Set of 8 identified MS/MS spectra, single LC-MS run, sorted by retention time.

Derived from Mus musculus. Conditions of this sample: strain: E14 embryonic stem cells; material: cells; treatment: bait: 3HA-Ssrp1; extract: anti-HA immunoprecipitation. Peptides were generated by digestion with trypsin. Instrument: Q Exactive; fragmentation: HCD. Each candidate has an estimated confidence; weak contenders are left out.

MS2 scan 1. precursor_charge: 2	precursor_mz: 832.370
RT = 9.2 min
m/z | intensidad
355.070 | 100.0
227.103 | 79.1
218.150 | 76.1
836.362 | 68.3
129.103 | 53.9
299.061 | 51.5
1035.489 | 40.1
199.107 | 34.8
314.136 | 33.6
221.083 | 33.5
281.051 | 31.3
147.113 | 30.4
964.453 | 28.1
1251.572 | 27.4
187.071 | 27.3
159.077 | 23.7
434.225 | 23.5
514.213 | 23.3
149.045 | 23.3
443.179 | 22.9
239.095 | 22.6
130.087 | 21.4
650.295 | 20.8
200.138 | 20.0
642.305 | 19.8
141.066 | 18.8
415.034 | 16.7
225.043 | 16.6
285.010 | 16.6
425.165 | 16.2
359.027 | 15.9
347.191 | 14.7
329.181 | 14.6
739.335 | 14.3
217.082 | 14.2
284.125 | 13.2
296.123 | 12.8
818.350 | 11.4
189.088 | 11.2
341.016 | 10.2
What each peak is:
218.150  y2
836.362  y8
129.103  y1-H2O
1035.489  y10
314.136  internal PES
147.113  y1
964.453  y9
1251.572  y12
187.071  b2
159.077  a2
434.225  y4
514.213  internal PESEA
443.179  internal EPES
130.087  y1-NH3
650.295  y6
200.138  y2-H2O
642.305  internal PESEAK
347.191  y3
329.181  y3-H2O
739.335  y14++
284.125  b3
296.123  internal PES-H2O
818.350  y8-H2O
Best hit: GEPESEAKGESESEAK
Probability: 0.99
Modified residues: none
Matched intensity: 56%

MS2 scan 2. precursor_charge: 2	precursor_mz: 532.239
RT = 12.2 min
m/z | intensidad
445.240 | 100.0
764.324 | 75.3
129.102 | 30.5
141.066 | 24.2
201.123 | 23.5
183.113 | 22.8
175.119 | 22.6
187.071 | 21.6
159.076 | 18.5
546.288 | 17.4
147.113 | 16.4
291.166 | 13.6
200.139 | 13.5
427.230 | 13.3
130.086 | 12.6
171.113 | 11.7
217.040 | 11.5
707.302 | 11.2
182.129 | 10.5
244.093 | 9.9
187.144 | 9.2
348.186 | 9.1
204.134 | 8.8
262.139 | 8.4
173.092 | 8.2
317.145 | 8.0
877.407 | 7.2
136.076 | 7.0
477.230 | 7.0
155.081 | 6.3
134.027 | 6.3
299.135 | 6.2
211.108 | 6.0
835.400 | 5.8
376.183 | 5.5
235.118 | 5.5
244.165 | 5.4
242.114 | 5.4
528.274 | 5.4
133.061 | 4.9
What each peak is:
445.240  y5
764.324  y8
129.102  y1-H2O
187.071  b2
159.076  a2
546.288  y6
147.113  y1
291.166  y3
427.230  y5-H2O
130.086  y1-NH3
171.113  internal IG
707.302  y7
348.186  y4
204.134  y2
877.407  y9
155.081  internal PG
299.135  internal PGSG
242.114  internal PGS
528.274  y6-H2O
Best hit: ADIGC[+58.0055]TPGSGK
Probability: 0.90

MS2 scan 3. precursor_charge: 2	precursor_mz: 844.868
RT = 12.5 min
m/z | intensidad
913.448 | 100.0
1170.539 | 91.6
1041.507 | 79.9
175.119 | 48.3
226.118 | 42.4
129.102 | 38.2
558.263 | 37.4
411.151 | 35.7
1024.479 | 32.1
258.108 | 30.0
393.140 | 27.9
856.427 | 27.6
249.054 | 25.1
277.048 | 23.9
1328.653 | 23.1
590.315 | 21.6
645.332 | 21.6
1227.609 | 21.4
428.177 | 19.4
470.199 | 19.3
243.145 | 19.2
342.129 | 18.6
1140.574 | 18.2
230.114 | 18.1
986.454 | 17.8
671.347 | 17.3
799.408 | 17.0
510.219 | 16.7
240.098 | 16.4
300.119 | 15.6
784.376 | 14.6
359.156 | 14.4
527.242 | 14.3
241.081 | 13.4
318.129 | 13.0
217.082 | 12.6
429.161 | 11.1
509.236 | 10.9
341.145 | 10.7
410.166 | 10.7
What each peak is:
1170.539  y10
175.119  y1
249.054  a2
277.048  b2
645.332  y5
342.129  internal PED
986.454  y8
429.161  internal SPED
Best hit: DC[+58.0055]NKPSPEDNIQDR
Probability: 0.90

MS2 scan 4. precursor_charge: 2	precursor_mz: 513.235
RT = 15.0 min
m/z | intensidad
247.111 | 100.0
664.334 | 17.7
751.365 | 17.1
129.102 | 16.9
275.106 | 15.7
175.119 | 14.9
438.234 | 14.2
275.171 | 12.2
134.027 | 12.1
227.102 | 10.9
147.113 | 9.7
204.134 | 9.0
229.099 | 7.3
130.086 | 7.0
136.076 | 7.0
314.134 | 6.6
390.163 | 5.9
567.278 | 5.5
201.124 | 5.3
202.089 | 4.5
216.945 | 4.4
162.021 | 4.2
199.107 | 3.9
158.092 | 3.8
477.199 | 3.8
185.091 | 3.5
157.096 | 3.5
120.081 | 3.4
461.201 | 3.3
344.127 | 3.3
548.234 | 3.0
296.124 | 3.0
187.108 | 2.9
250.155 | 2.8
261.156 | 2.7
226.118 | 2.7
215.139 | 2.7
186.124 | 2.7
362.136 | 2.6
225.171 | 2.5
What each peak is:
247.111  a2
664.334  y6
751.365  y7
129.102  y1-H2O
275.106  b2
438.234  y4
275.171  y3
134.027  a1
227.102  internal PE
147.113  y1
204.134  y2
130.086  y1-NH3
136.076  imm. Y
314.134  internal SPE
390.163  internal PEY
567.278  y5
201.124  internal LS
199.107  internal PE-CO
477.199  internal SPEY
185.091  internal SP
157.096  internal SP-CO
461.201  internal PEYA
344.127  b3-H2O
296.124  internal SPE-H2O
187.108  y2-NH3
186.124  y2-H2O
362.136  b3
Best hit: C[+58.0055]LSPEYAGK
Probability: 0.90

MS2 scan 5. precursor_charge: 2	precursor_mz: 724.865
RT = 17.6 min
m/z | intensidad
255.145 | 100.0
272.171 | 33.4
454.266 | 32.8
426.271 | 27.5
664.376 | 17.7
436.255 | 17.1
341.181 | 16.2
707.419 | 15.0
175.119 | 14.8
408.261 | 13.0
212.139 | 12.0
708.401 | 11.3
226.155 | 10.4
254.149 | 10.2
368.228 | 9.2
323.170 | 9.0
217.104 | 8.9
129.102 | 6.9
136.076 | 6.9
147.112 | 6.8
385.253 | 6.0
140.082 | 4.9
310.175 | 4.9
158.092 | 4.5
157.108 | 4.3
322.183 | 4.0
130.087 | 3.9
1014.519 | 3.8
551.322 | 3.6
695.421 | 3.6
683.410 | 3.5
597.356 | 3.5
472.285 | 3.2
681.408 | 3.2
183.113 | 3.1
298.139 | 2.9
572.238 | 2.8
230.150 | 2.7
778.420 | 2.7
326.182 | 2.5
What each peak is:
129.102  y1-H2O
136.076  imm. Y
147.112  y1
310.175  y2
130.087  y1-NH3
572.238  y4
778.420  b7
Best hit: GPRPLEQVTC[+58.0055]YK
Probability: 0.90

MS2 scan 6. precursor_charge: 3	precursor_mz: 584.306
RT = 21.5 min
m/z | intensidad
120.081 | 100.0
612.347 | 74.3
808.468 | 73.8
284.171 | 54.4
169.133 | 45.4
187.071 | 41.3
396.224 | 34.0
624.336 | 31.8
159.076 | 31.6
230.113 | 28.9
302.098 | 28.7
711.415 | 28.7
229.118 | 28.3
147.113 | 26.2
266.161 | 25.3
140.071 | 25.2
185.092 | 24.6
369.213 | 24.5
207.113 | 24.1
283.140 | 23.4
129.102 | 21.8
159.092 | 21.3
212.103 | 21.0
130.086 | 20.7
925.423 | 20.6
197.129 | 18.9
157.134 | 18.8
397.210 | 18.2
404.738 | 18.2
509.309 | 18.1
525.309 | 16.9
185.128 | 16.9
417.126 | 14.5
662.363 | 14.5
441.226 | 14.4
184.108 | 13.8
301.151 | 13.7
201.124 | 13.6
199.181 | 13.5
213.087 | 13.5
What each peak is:
612.347  y5
808.468  y7
284.171  y2
169.133  internal PV-CO
187.071  internal DA
396.224  b4-H2O
624.336  b6-H2O
159.076  internal DA-CO
230.113  b2
302.098  internal DAD
711.415  y6
229.118  internal LD
147.113  y1
266.161  y2-H2O
283.140  b3-H2O
129.102  y1-H2O
212.103  b2-H2O
130.086  y1-NH3
925.423  b9-H2O
197.129  internal PV
157.134  internal AL-CO
397.210  b4-NH3
404.738  y7++
509.309  b5-H2O
525.309  y4
185.128  internal AL
417.126  internal DADD
662.363  internal PVSQLH
301.151  b3
201.124  internal LD-CO
213.087  b2-NH3
Best hit: QTALLDADDPVSQLHK
Probability: 0.99
Modified residues: none
Matched intensity: 77%

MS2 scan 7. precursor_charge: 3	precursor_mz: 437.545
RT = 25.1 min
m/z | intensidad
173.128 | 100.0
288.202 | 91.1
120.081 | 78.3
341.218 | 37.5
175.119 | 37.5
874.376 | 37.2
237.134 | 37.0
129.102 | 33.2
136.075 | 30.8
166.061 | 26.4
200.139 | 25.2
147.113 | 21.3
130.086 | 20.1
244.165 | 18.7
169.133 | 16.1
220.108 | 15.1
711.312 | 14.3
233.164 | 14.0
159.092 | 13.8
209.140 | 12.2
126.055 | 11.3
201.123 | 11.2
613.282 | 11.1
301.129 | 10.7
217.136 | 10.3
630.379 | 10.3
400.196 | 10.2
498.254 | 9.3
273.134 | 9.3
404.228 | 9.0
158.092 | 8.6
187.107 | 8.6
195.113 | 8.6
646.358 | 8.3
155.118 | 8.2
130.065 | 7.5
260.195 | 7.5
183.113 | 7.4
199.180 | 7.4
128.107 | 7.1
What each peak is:
173.128  a2
288.202  y2
120.081  imm. F
175.119  y1
874.376  y6
237.134  internal VH
136.075  imm. Y
711.312  y5
209.140  internal VH-CO
201.123  b2
301.129  internal HY
400.196  internal VHY
273.134  internal HY-CO
158.092  y1-NH3
183.113  b2-H2O
Best hit: SLVHYC[+58.0055]FDLR
Probability: 0.90

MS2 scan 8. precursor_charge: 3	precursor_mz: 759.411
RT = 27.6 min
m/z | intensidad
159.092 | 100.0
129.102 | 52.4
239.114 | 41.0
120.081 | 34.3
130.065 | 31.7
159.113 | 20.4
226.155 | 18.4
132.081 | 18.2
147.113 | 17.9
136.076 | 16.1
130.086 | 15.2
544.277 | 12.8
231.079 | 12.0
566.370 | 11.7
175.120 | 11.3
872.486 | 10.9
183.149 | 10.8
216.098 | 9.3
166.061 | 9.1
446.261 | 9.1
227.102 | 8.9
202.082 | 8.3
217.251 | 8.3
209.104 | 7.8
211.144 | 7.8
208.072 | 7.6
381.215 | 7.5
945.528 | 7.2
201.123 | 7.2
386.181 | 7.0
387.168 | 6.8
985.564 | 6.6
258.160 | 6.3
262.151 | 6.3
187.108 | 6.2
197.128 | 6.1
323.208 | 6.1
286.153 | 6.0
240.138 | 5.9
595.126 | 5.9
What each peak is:
129.102  y1-H2O
147.113  y1
130.086  y1-NH3
231.079  a2
872.486  y8
446.261  y4
945.528  y17++
387.168  b3
985.564  y9
Best hit: C[+58.0055]PKPSLQQITHIANQLGLEK
Probability: 0.90